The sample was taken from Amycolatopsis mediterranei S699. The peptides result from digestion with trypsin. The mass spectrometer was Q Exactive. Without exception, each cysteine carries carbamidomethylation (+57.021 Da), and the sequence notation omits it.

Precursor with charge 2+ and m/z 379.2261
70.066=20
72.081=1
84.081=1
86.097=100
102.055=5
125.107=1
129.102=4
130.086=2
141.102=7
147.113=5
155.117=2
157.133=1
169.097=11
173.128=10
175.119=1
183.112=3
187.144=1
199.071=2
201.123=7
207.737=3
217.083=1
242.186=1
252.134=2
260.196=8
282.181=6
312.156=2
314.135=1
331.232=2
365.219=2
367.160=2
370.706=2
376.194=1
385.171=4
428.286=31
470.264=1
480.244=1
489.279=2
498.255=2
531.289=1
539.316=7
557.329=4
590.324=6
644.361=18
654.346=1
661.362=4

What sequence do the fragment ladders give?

The precursor, m/z 379.2261 with charge state 2+, has neutral mass 756.438 Da.

y series read C-terminus first; origin at water plus a proton (19.018):
y1 147.113: +128.095 = K
y2 260.196: +113.083 = L/I
y3 331.232: +71.036 = A
y4 428.286: +97.054 = P
y5 557.329: +129.043 = E
y6 644.361: +87.032 = S
Gap from the last y ion to MH+: 113.08 = L/I

b series, N-terminal residue first, counted from a proton (1.007):
b2 201.123: +200.116 = a gap consistent with L/I + S, or T + V
b 498.255: +297.132 = a gap, left open
Subtract the last b ion from the whole peptide (MH+, less water): 241.18 = a gap consistent with K + L/I

With a calculated mass of 756.438 Da, LSEPALK is the matched peptide. Telling L from I takes more than these masses.

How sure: 0.99
Fragment matches: y1 at 147.113 | y2 at 260.196 | y3 at 331.232 | y4 at 428.286 | y5 at 557.329 | y6 at 644.361 | b2 at 201.123 | b5 at 498.255 | y1-18 at 129.102 | y1-17 at 130.086 | y2-18 at 242.186 | y5-18 at 539.316 | b2-18 at 183.112 | b3-18 at 312.156 | b5-18 at 480.244 | a2 at 173.128 | a5 at 470.264 | internal PA-28 at 141.102 | internal PA at 169.097 | internal SE-18 at 199.071 | internal SE at 217.083 | internal PAL at 282.181 | internal SEP at 314.135 | internal SEPA at 385.171 | Imm-P at 70.066 | Imm-K-17 at 84.081 | Imm-L/I at 86.097 | Imm-E at 102.055